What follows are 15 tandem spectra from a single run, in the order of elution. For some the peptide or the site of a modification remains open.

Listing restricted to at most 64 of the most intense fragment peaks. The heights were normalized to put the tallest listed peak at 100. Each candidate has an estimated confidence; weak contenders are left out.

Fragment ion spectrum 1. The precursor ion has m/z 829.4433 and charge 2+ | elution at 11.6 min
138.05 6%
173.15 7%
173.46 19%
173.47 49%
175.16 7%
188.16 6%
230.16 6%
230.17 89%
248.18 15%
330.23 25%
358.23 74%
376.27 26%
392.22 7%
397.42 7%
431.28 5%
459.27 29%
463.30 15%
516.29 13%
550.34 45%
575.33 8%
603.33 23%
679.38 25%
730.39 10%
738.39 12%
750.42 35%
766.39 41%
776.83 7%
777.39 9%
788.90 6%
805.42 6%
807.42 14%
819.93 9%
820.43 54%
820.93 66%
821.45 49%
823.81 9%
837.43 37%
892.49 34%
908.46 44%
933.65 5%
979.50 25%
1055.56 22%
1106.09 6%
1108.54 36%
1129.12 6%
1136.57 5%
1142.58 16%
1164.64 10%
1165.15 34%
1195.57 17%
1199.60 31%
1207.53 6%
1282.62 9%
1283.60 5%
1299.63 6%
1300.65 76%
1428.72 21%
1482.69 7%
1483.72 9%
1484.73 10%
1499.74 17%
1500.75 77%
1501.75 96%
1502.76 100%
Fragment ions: y1 = 376.27 | y2 = 463.30 | y3 = 550.34 | y4 = 679.38 | y5 = 750.42 | y6 = 821.45 | y7 = 892.49 | y8 = 1055.56 | y9 = 1142.58 | y10 = 1199.60 | y11 = 1300.65 | b1 = 358.23 | b2 = 459.27 | b3 = 516.29 | b4 = 603.33 | b5 = 766.39 | b6 = 837.43 | b7 = 908.46 | b8 = 979.50 | b9 = 1108.54 | b10 = 1195.57 | b11 = 1282.62 | a1 = 330.23 | a2 = 431.28 | a4 = 575.33 | a5 = 738.39 | precursor-H2O++ = 820.43 | precursor-NH3++ = 820.93 | whole tag = 230.17
Possible peptides:
1. (tmt)-QTGSYAAAESSK(tmt) (0.99)
Mods: a TMT 6/10/11-plex tag on the N-terminus and a TMT 6/10/11-plex tag on K12
Bonds covered: 11 of 11
Residues the ladder does not order: none

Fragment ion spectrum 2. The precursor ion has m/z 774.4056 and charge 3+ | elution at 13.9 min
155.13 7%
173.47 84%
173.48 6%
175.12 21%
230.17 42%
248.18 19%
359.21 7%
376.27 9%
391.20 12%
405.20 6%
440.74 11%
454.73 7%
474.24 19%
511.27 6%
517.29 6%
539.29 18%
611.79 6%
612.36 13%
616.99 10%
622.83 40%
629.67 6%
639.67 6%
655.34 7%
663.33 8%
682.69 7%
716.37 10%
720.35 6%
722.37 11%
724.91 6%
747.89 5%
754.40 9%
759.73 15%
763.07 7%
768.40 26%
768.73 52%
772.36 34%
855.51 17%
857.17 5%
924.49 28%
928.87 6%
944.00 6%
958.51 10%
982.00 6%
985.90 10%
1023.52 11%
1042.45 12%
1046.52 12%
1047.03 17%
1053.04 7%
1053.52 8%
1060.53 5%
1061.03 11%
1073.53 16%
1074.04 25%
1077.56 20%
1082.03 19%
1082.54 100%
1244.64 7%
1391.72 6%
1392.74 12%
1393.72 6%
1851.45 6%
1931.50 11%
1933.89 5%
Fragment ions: y1 = 175.12 | y6 = 772.36 | y8 = 1244.64 | y8++ = 622.83 | y11++ = 924.49 | y12++ = 982.00 | b1 = 359.21 | b2 = 474.24 | b5 = 1077.56 | b5++ = 539.29 | b11++ = 1023.52 | b12++ = 1074.04 | b5-NH3 = 1060.53 | precursor-H2O+++ = 768.40 | precursor-NH3+++ = 768.73 | whole tag = 230.17
Possible peptides:
1. (tmt)-EDMK(tmt)DK(tmt)DTTYMTR (0.99)
Mods: a TMT 6/10/11-plex tag on the N-terminus, a TMT 6/10/11-plex tag on K4 and a TMT 6/10/11-plex tag on K6
Bonds covered: 6 of 12
Residues the ladder does not order: M3-D5, K6-D7, T8-M11

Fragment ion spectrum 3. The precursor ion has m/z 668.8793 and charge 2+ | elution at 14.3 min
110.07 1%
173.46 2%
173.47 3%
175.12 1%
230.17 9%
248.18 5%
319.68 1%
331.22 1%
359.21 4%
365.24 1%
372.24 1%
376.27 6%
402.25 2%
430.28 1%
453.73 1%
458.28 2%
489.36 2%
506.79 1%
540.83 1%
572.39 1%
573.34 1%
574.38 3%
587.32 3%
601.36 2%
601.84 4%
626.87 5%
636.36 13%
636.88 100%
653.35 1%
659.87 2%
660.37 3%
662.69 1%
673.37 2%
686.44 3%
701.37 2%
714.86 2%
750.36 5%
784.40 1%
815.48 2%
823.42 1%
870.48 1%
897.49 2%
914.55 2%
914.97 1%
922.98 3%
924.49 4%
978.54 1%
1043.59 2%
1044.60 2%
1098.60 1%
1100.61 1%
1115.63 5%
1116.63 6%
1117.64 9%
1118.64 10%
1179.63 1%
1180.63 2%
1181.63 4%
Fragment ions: y1 = 376.27 | y2 = 489.36 | y6 = 978.54 | b1 = 359.21 | b2 = 458.28 | b3 = 587.32 | b4 = 701.37 | y3-CH4SO = 572.39 | y4-CH4SO = 686.44 | y5-CH4SO = 815.48 | y6-CH4SO = 914.55 | b5-CH4SO = 784.40 | b6-CH4SO = 897.49 | a1 = 331.22 | a2 = 430.28 | a4 = 673.37 | precursor-CH4SO++ = 636.88 | precursor-H2O++ = 659.87 | precursor-NH3++ = 660.37 | whole tag = 230.17
Possible peptides:
1. (tmt)-EVENM(ox)LK(tmt) (0.90)
Mods: a TMT 6/10/11-plex tag on the N-terminus, oxidation on M5 and a TMT 6/10/11-plex tag on K7
Bonds covered: 6 of 6
Residues the ladder does not order: none

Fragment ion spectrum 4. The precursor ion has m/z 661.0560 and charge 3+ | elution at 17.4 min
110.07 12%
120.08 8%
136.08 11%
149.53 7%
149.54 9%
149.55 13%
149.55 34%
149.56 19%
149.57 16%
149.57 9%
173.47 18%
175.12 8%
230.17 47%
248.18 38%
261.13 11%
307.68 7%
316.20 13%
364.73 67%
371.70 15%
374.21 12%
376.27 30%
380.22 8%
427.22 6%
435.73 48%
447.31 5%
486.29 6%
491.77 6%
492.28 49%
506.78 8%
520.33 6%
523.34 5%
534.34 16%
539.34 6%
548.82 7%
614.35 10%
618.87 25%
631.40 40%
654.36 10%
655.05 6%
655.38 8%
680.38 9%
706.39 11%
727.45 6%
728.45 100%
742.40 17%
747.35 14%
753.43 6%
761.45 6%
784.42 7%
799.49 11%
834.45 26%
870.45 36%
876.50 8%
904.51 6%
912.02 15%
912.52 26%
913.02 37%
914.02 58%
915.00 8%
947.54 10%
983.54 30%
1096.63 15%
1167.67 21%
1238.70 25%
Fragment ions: y1 = 376.27 | y2 = 523.34 | y9++ = 761.45 | b8++ = 680.38 | precursor-H2O+++ = 655.05 | precursor-NH3+++ = 655.38 | imm(F) = 120.08 | whole tag = 230.17
Possible peptides:
1. (tmt)-TEVAK(tmt)ENEVFK(tmt) (0.90)
Mods: a TMT 6/10/11-plex tag on the N-terminus, a TMT 6/10/11-plex tag on K5 and a TMT 6/10/11-plex tag on K11
Bonds covered: 4 of 10
Residues the ladder does not order: T1-E2, V3-E8

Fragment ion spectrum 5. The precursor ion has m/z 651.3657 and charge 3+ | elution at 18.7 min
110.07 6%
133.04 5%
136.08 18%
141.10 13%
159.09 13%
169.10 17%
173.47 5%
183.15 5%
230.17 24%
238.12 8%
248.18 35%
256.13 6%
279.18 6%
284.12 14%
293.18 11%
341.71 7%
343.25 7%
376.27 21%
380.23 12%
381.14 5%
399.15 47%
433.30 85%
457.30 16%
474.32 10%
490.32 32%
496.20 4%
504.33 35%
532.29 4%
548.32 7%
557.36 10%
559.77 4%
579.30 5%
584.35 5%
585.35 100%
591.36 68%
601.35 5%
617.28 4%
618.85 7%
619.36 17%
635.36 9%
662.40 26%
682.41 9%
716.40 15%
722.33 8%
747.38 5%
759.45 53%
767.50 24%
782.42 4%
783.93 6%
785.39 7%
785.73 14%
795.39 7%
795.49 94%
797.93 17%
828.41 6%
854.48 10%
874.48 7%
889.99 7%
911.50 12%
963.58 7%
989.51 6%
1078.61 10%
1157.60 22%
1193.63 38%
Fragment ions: y1 = 376.27 | y2 = 433.30 | y3 = 504.33 | y4 = 591.36 | y5 = 662.40 | y6 = 759.45 | y6++ = 380.23 | y7 = 874.48 | y8 = 989.51 | y10 = 1157.60 | y10++ = 579.30 | b1 = 343.25 | b2 = 457.30 | b3 = 585.35 | b4 = 682.41 | b5 = 795.49 | b7 = 963.58 | b8 = 1078.61 | b9 = 1193.63 | a3 = 557.36 | a5 = 767.50 | int(PA-CO) = 141.10 | int(PA) = 169.10 | int(PAS-H2O) = 238.12 | int(PAS) = 256.13 | int(PAD) = 284.12 | int(PADD) = 399.15 | int(PADDP) = 496.20 | whole tag = 230.17
Possible peptides:
1. (tmt)-LNQPLPADDPASAGK(tmt) (0.99)
Mods: a TMT 6/10/11-plex tag on the N-terminus and a TMT 6/10/11-plex tag on K15
Bonds covered: 13 of 14
Residues the ladder does not order: P6-A7

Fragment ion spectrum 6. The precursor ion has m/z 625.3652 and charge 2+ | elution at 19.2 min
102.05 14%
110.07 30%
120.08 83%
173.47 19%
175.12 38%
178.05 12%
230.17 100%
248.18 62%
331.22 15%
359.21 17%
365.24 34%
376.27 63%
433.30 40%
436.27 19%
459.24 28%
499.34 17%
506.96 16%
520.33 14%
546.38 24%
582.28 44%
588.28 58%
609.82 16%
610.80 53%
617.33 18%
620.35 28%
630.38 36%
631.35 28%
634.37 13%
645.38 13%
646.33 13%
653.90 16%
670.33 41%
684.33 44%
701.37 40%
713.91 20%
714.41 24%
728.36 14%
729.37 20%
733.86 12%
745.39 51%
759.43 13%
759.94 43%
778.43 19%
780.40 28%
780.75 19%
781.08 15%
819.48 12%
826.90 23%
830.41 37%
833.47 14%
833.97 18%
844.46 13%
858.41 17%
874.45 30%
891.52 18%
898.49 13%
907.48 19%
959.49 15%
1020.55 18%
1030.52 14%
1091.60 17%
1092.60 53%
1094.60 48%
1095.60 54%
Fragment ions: y1 = 376.27 | y6 = 907.48 | b5 = 759.43 | b6 = 874.45 | y4-H2O++ = 359.21 | whole tag = 230.17
Possible peptides:
1. (tmt)-LGDMLDK(tmt) (0.80)
2. (tmt)-LGVMPPPPGR (0.05)
3. none of these (0.15)

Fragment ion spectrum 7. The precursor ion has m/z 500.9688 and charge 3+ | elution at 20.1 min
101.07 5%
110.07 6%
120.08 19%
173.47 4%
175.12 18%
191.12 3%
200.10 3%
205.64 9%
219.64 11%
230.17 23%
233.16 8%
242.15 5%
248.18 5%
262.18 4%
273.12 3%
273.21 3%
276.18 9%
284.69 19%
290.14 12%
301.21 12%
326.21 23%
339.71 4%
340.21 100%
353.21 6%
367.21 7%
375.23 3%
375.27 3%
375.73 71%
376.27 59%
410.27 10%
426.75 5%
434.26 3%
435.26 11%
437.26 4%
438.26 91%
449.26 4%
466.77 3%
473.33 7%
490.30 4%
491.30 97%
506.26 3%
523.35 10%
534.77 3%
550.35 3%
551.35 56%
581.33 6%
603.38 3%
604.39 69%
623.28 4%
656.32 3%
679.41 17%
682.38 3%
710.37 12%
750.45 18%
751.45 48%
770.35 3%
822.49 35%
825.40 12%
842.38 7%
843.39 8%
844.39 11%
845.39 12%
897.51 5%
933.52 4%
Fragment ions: y1 = 376.27 | y2 = 491.30 | y3 = 604.39 | y4 = 751.45 | y5 = 822.49 | b1 = 301.21 | b2 = 438.26 | b2++ = 219.64 | b3 = 551.35 | b3++ = 276.18 | b4 = 679.41 | b4++ = 340.21 | b5 = 750.45 | b5++ = 375.73 | b6 = 897.51 | b6++ = 449.26 | y6-NH3 = 933.52 | y6-H2O++ = 466.77 | b5-NH3++ = 367.21 | a1 = 273.21 | a2 = 410.27 | a3 = 523.35 | int(QA) = 200.10 | int(LQ) = 242.15 | imm(Q) = 101.07 | imm(H) = 110.07 | imm(F) = 120.08 | whole tag = 230.17
Possible peptides:
1. (tmt)-AHLQAFIDK(tmt) (0.99)
Mods: a TMT 6/10/11-plex tag on the N-terminus and a TMT 6/10/11-plex tag on K9
Bonds covered: 8 of 8
Residues the ladder does not order: none

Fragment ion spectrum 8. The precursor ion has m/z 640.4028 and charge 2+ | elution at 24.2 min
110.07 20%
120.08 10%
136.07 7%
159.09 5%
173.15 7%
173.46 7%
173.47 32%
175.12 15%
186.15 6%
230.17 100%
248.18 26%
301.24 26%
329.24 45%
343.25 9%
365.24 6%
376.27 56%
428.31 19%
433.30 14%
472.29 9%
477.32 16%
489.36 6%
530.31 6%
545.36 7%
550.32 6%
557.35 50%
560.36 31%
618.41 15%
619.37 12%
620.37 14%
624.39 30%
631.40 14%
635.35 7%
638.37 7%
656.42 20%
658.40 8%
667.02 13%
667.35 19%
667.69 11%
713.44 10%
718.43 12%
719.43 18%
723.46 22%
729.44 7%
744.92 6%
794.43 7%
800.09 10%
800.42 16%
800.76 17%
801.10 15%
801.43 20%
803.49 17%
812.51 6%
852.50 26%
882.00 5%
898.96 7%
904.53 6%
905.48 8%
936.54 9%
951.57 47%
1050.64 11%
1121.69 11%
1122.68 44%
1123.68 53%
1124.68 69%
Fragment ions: y1 = 376.27 | y2 = 477.32 | y3 = 624.39 | y4 = 723.46 | y5 = 852.50 | y6 = 951.57 | b1 = 329.24 | b2 = 428.31 | b3 = 557.35 | b4 = 656.42 | b5 = 803.49 | b6 = 904.53 | a1 = 301.24 | precursor-H2O++ = 631.40 | imm(F) = 120.08 | whole tag = 230.17
Possible peptides:
1. (tmt)-VVEVFTK(tmt) (0.99)
Mods: a TMT 6/10/11-plex tag on the N-terminus and a TMT 6/10/11-plex tag on K7
Bonds covered: 6 of 6
Residues the ladder does not order: none

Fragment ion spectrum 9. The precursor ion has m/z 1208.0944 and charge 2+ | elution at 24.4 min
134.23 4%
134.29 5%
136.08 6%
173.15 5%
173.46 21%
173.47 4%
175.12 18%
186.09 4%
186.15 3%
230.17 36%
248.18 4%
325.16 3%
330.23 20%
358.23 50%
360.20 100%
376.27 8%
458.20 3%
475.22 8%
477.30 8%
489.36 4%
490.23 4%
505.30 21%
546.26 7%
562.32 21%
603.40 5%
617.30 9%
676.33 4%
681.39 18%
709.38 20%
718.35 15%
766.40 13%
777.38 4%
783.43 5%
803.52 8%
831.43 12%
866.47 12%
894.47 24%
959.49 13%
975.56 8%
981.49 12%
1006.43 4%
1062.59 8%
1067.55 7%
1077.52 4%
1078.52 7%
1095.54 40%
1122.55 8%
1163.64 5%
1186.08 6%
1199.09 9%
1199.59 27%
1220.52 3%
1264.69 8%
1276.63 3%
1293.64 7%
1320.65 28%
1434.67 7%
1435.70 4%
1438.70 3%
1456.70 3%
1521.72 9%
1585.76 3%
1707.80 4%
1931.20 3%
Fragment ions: y1 = 175.12 | y3 = 360.20 | y4 = 475.22 | y5 = 546.26 | y6 = 617.30 | y7 = 718.35 | y8 = 831.43 | y9 = 959.49 | y10 = 1122.55 | y12 = 1320.65 | y14 = 1521.72 | b1 = 358.23 | b2 = 505.30 | b3 = 562.32 | b4 = 709.38 | b5 = 766.40 | b6 = 894.47 | b7 = 981.49 | b8 = 1095.54 | b10 = 1293.64 | b11 = 1456.70 | y4-NH3 = 458.20 | b8-H2O = 1077.52 | b8-NH3 = 1078.52 | b11-H2O = 1438.70 | a1 = 330.23 | a2 = 477.30 | a4 = 681.39 | a6 = 866.47 | a8 = 1067.55 | precursor-H2O++ = 1199.09 | precursor-NH3++ = 1199.59 | int(GQ) = 186.09 | int(PTYQ) = 490.23 | imm(Y) = 136.08 | whole tag = 230.17
Possible peptides:
1. (tmt)-QFGFGQSNPTYQLTAADGQR (0.99)
Mods: a TMT 6/10/11-plex tag on the N-terminus
Bonds covered: 17 of 19
Residues the ladder does not order: P9-T10, G18-Q19

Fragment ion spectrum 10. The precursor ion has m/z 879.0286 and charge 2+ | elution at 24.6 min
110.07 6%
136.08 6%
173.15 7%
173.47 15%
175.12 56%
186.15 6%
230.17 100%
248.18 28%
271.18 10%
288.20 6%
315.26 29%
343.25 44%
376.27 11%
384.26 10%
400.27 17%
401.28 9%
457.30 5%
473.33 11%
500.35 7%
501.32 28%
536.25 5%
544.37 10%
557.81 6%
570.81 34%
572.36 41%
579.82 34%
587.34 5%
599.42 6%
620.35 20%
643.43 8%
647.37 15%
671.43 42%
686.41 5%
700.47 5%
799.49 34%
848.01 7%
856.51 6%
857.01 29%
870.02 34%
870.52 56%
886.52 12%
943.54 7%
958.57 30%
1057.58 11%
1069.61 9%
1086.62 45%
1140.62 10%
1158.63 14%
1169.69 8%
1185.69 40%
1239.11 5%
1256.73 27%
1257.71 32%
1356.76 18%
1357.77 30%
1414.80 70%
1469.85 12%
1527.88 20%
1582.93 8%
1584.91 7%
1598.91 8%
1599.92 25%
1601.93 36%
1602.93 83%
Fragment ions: y1 = 175.12 | y2 = 288.20 | y3 = 401.28 | y4 = 500.35 | y5 = 599.42 | y6 = 700.47 | y9 = 958.57 | y10 = 1086.62 | y11 = 1185.69 | y12 = 1256.73 | y13 = 1357.77 | y14 = 1414.80 | b1 = 343.25 | b2 = 400.27 | b3 = 501.32 | b4 = 572.36 | b5 = 671.43 | b6 = 799.49 | b7 = 886.52 | b8 = 943.54 | b9 = 1057.58 | b10 = 1158.63 | b12 = 1356.76 | b13 = 1469.85 | b14 = 1582.93 | y2-NH3 = 271.18 | y3-NH3 = 384.26 | y10-NH3 = 1069.61 | b10-H2O = 1140.62 | a1 = 315.26 | a3 = 473.33 | a4 = 544.37 | a5 = 643.43 | precursor-H2O++ = 870.02 | precursor-NH3++ = 870.52 | whole tag = 230.17
Possible peptides:
1. (tmt)-LGTAVQSGNTVVLLR (0.99)
Mods: a TMT 6/10/11-plex tag on the N-terminus
Bonds covered: 14 of 14
Residues the ladder does not order: none

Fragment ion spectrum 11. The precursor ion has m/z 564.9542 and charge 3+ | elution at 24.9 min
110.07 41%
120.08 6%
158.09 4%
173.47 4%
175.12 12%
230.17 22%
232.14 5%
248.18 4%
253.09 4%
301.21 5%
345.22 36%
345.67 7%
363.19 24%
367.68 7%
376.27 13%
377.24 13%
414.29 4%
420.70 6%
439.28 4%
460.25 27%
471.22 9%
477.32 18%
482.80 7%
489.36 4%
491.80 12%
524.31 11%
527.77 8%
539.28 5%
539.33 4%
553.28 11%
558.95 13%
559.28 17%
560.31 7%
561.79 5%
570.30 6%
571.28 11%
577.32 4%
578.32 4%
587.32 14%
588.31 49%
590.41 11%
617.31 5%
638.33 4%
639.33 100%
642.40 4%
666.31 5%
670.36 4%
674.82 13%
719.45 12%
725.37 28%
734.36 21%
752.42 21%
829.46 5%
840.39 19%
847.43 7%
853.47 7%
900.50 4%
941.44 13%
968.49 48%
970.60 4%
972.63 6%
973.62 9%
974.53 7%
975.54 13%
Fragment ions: y1 = 175.12 | y2 = 232.14 | y3 = 345.22 | y4 = 460.25 | y5 = 588.31 | y6 = 725.37 | y6++ = 363.19 | y7 = 840.39 | y7++ = 420.70 | y8 = 941.44 | y8++ = 471.22 | y9++ = 527.77 | b1 = 377.24 | b2 = 524.31 | b3 = 639.33 | b4 = 752.42 | b5 = 853.47 | b6 = 968.49 | b7++ = 553.28 | b8++ = 617.31 | b9++ = 674.82 | y1-NH3 = 158.09 | y5-H2O = 570.30 | y5-NH3 = 571.28 | b9-NH3++ = 666.31 | precursor-H2O+++ = 558.95 | precursor-NH3+++ = 559.28 | int(DH) = 253.09 | imm(H) = 110.07 | imm(F) = 120.08 | whole tag = 230.17
Possible peptides:
1. (tmt)-FFDITDHQDLGR (0.99)
Mods: a TMT 6/10/11-plex tag on the N-terminus
Bonds covered: 11 of 11
Residues the ladder does not order: none

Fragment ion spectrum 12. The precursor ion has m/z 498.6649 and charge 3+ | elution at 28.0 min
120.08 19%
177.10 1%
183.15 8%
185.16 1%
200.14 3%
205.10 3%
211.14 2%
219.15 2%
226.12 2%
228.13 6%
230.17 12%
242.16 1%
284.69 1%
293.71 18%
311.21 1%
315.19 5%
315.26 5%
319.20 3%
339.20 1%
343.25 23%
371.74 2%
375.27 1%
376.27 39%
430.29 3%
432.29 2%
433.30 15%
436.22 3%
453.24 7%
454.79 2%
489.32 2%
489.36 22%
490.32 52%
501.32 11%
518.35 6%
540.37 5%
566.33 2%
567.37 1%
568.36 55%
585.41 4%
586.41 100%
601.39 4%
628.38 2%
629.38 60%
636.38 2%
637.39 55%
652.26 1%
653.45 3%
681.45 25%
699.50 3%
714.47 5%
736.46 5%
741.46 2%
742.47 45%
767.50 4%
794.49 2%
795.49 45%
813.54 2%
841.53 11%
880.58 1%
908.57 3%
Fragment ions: y1 = 376.27 | y2 = 489.36 | y3 = 586.41 | y3++ = 293.71 | y4 = 699.50 | y5 = 813.54 | b1 = 343.25 | b4 = 568.36 | b5 = 681.45 | b6 = 795.49 | b7 = 908.57 | a1 = 315.26 | a4 = 540.37 | a5 = 653.45 | a6 = 767.50 | a7 = 880.58 | int(IP-CO) = 183.15 | int(IN-CO) = 200.14 | int(IP) = 211.14 | int(PGA) = 226.12 | int(IN) = 228.13 | int(PGAI) = 339.20 | int(PGAIN) = 453.24 | int(PGAINI) = 566.33 | whole tag = 230.17
Possible peptides:
1. (tmt)-IPGAINIPIK(tmt) (0.99)
Mods: a TMT 6/10/11-plex tag on the N-terminus and a TMT 6/10/11-plex tag on K10
Bonds covered: 7 of 9
Residues the ladder does not order: P2-A4

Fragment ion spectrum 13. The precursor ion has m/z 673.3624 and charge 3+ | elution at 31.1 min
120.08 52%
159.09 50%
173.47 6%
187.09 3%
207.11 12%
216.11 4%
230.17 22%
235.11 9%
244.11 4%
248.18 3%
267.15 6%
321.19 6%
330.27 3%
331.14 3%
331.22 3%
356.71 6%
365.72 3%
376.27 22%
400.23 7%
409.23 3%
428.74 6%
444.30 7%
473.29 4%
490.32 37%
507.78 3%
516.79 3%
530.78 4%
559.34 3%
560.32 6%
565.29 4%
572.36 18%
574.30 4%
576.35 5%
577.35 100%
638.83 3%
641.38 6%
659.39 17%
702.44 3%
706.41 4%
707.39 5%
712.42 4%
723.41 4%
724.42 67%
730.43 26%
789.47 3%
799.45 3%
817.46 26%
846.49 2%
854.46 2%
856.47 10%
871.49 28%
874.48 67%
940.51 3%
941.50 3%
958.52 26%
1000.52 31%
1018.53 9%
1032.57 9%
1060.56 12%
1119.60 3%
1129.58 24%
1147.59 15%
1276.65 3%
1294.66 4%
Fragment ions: y1 = 376.27 | y2 = 490.32 | y3 = 577.35 | y4 = 724.42 | y5 = 871.49 | y6 = 958.52 | b1 = 331.22 | b2 = 444.30 | b3 = 572.36 | b4 = 659.39 | b5 = 730.43 | b6 = 817.46 | b7 = 874.48 | b8 = 1060.56 | b9 = 1147.59 | b10 = 1294.66 | y2-NH3 = 473.29 | y3-H2O = 559.34 | y3-NH3 = 560.32 | y4-H2O = 706.41 | y4-NH3 = 707.39 | y5-NH3 = 854.46 | y6-H2O = 940.51 | y6-NH3 = 941.50 | b4-H2O = 641.38 | b5-H2O = 712.42 | b6-H2O = 799.45 | b7-H2O = 856.47 | b9-H2O = 1129.58 | b10-H2O = 1276.65 | a5 = 702.44 | a6 = 789.47 | a7 = 846.49 | a8 = 1032.57 | a9 = 1119.60 | int(SF-CO) = 207.11 | int(GW-CO) = 216.11 | int(SF) = 235.11 | int(GW) = 244.11 | int(SGW) = 331.14 | imm(F) = 120.08 | imm(W) = 159.09 | whole tag = 230.17
Possible peptides:
1. (tmt)-TLQSASGWSFFSNK(tmt) (0.99)
Mods: a TMT 6/10/11-plex tag on the N-terminus and a TMT 6/10/11-plex tag on K14
Bonds covered: 13 of 13
Residues the ladder does not order: none

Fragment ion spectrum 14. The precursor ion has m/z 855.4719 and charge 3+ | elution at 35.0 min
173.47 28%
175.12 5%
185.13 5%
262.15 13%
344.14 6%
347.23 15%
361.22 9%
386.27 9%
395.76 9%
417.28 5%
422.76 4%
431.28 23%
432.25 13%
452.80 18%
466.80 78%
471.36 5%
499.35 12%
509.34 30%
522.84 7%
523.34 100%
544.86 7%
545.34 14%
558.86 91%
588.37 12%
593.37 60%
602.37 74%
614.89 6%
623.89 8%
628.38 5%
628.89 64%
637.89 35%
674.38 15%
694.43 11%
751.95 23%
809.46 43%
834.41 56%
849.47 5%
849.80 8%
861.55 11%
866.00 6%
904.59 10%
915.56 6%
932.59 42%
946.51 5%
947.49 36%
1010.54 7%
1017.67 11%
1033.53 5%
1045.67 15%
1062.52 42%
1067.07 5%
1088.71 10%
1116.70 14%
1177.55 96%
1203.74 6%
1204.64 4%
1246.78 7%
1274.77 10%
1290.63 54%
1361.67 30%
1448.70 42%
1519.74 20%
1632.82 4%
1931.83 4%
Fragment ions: y1 = 175.12 | y2 = 262.15 | y3 = 361.22 | y4 = 432.25 | y5 = 545.34 | y6 = 674.38 | y7 = 834.41 | y8 = 947.49 | y9 = 1062.52 | y10 = 1177.55 | y11 = 1290.63 | y12 = 1361.67 | y13 = 1448.70 | y14 = 1519.74 | y15 = 1632.82 | y20++ = 1033.53 | b1 = 386.27 | b2 = 499.35 | b4++ = 347.23 | b5++ = 395.76 | b6 = 861.55 | b6++ = 431.28 | b7 = 932.59 | b7++ = 466.80 | b8 = 1045.67 | b8++ = 523.34 | b9 = 1116.70 | b9++ = 558.86 | b10 = 1203.74 | b10++ = 602.37 | b11 = 1274.77 | b11++ = 637.89 | b12++ = 694.43 | b13++ = 751.95 | b14++ = 809.46 | b15++ = 866.00 | b17++ = 1010.54 | b18++ = 1067.07 | b6-NH3++ = 422.76 | b7-NH3 = 915.56 | b10-H2O++ = 593.37 | b11-H2O++ = 628.89 | a2 = 471.36 | a7 = 904.59 | a8 = 1017.67 | a9 = 1088.71 | a11 = 1246.78 | precursor-H2O+++ = 849.47 | precursor-NH3+++ = 849.80 | int(AL) = 185.13 | int(IDD) = 344.14
Possible peptides:
1. (tmt)-RLPPPAALASAIDDIC(cam)ELAVSR (0.99)
Mods: a TMT 6/10/11-plex tag on the N-terminus and carbamidomethylation on C16
Bonds covered: 20 of 21
Residues the ladder does not order: none

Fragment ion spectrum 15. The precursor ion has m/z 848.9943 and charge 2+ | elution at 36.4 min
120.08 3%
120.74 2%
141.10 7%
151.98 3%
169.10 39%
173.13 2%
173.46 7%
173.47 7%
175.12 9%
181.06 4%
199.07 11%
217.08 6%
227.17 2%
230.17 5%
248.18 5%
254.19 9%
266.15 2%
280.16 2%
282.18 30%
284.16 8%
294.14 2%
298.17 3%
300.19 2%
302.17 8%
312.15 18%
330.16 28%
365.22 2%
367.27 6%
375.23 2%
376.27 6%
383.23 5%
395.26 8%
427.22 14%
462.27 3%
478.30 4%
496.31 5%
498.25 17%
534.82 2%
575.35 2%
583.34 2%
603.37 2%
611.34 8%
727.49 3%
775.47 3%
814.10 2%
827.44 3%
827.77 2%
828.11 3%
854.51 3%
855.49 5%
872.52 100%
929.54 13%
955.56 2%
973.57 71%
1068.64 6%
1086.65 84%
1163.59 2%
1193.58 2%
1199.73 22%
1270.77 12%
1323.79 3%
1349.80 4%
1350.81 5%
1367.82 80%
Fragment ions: y1 = 175.12 | y3 = 375.23 | y4 = 462.27 | y5 = 575.35 | y7 = 775.47 | y8 = 872.52 | y9 = 973.57 | y10 = 1086.65 | y11 = 1199.73 | y12 = 1270.77 | y13 = 1367.82 | b2 = 217.08 | b3 = 330.16 | b4 = 427.22 | b5 = 498.25 | b6 = 611.34 | y8-H2O = 854.51 | y8-NH3 = 855.49 | y9-H2O = 955.56 | y10-H2O = 1068.64 | y10-H2O++ = 534.82 | y13-H2O = 1349.80 | b2-H2O = 199.07 | b3-H2O = 312.15 | a3 = 302.17 | a6 = 583.34 | int(PA-CO) = 141.10 | int(PA) = 169.10 | int(IL) = 227.17 | int(SLP-H2O) = 280.16 | int(LPA) = 282.18 | int(SLP) = 298.17 | int(LPAI) = 395.26 | int(PAILT) = 496.31 | y13-H2O isotope = 1350.81
Possible peptides:
1. (ac)-SSLPAILTPSLLSSIR (0.99)
Mods: acetylation on the N-terminus
Bonds covered: 12 of 15
Residues the ladder does not order: S1-S2, S10-L11, S14-I15

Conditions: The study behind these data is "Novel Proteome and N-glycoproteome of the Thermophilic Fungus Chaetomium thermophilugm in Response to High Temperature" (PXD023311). Species sampled: Thermochaetoides thermophila. Conditions of this sample: strain: CGMCC 3.17990; material: mycelium; medium: CCM medium; time: 3 days growth; temperature: 30, 50 and 55 °C mixed in one TMT set; fraction: 14. Protease for the digest: trypsin. Peptides were fragmented with HCD and the spectra were recorded on Q Exactive Plus.